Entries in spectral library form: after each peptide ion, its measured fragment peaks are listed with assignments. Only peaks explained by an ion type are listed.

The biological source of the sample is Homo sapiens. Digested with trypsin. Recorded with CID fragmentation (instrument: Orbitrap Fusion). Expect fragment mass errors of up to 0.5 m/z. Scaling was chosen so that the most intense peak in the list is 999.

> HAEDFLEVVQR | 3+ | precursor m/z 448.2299
1) 175.1/97 y1
2) 209.0/88 b2
3) 251.3/61 y4 2+
4) 286.1/135 y2-NH3
5) 303.2/198 y2
6) 385.2/54 y3-NH3
7) 402.2/453 y3
8) 453.1/227 b4
9) 501.3/586 y4
10) 502.3/261 y4 iso1
11) 600.3/999 b5
12) 601.3/520 b5 iso1
13) 612.4/182 y5-H2O
14) 630.4/837 y5
15) 631.4/354 y5 iso1
16) 713.3/410 b6
17) 714.3/165 b6 iso1
18) 842.4/324 b7
Probability correct: 0.99

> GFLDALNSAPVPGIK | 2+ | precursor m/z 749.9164
1) 414.3/999 y4
2) 415.3/313 y4 iso1
3) 610.3/391 y6
4) 617.3/739 b6
5) 681.3/471 y7
6) 741.9/600 p-NH3 2+
7) 768.3/347 y8
8) 882.5/760 y9
9) 883.5/407 y9 iso1
10) 1182.4/346 b12
Probability correct: 0.98

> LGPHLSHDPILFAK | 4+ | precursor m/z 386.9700
1) 129.0/178 y1-H2O
2) 147.0/160 y1
3) 183.1/157 y3 2+
4) 218.1/272 y2
5) 260.1/144 b5 2+
6) 365.2/326 y3
7) 420.3/115 b8-H2O 2+
8) 429.3/999 b8 2+
9) 534.3/500 b10 2+
10) 591.5/159 y5
11) 688.5/525 y6
12) 742.3/156 b7
13) 803.4/122 y7
14) 839.3/115 b8-H2O
15) 857.3/457 b8
Probability correct: 0.99

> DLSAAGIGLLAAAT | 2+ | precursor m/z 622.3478
1) 191.1/512 y2
2) 201.2/999 a2
3) 229.2/968 b2
4) 298.2/371 b3-H2O
5) 315.2/283 y4-H2O
6) 316.2/508 b3
7) 387.1/275 b4
8) 458.2/362 b5
9) 515.2/467 b6
10) 628.4/380 b7
11) 667.4/584 b8-H2O
12) 685.3/308 b8
13) 798.5/527 b9
14) 799.5/333 b9 iso1
15) 839.5/280 y10-H2O
16) 893.5/238 b10-H2O
17) 911.6/617 b10
18) 912.6/348 b10 iso1
Probability correct: 0.99

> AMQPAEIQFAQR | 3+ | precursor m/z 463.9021
1) 175.1/202 y1
2) 303.2/102 y2 or a3
3) 331.1/92 b3
4) 374.3/323 y3
5) 428.2/140 b4
6) 446.2/116 y7 2+
7) 521.3/999 y4
8) 522.3/457 y4 iso1
9) 530.5/168 y9 2+
10) 594.4/83 y10 2+
11) 610.3/220 b6-H2O
12) 611.3/96 b6-H2O iso1
13) 628.3/291 b6
14) 632.3/346 y5-NH3
15) 633.4/142 y5-NH3 iso1
16) 649.4/513 y5
17) 741.5/86 b7
18) 762.5/189 y6
19) 962.5/129 y8
Probability correct: 0.99